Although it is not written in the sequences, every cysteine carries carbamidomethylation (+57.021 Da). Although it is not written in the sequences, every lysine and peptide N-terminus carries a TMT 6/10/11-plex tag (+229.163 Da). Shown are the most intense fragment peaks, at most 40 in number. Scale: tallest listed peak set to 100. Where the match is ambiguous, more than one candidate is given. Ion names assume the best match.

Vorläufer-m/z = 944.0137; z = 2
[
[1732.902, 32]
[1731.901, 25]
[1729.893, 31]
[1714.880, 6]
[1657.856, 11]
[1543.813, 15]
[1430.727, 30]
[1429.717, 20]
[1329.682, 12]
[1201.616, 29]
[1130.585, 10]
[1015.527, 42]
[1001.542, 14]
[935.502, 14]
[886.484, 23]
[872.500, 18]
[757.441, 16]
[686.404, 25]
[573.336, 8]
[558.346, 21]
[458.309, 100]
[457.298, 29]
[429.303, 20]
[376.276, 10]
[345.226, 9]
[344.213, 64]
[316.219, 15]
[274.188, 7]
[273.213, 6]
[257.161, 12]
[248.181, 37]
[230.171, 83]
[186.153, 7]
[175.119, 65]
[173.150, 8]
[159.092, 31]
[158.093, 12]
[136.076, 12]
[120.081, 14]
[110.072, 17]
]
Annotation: 175.119 y1+ | 274.188 y2+ | 345.226 y3+ | 458.309 y4+ | 573.336 y5+ | 872.500 y7+ | 1001.542 y8+ | 1130.585 y9+ | 1329.682 y11+ | 1430.727 y12+ | 1543.813 y13+ | 344.213 b1+ | 457.298 b2+ | 558.346 b3+ | 686.404 b4+ | 757.441 b5+ | 886.484 b6+ | 1015.527 b7+ | 1201.616 b8+ | 1429.717 b10+ | 158.093 y1-NH3+ | 257.161 y2-NH3+ | 316.219 a1+ | 429.303 a2+ | 935.502 precursor-NH3++ | 159.092 imm. W | 230.171 intact tag
Plausible peptides:
  NLTQAEEWIDLAVR, probability 99%
Protein match: Nitrilase-like (Synpcc7942_2358, Q31KN1)
Protein positions: 20-33
Observed mass: 1886.013 Da

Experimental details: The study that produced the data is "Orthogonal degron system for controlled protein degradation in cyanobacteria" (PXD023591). Species sampled: Synechococcus elongatus PCC 7942 = FACHB-805. The sample: strain: PCC 7942; method: TMT labelling, nanoLC-MS/MS Q Exactive HF-X, HCD DDA; mixed conditions: uninduced, 2 h induced, 4 h induced degron system (3 replicates each). Enzyme used for proteolysis: trypsin.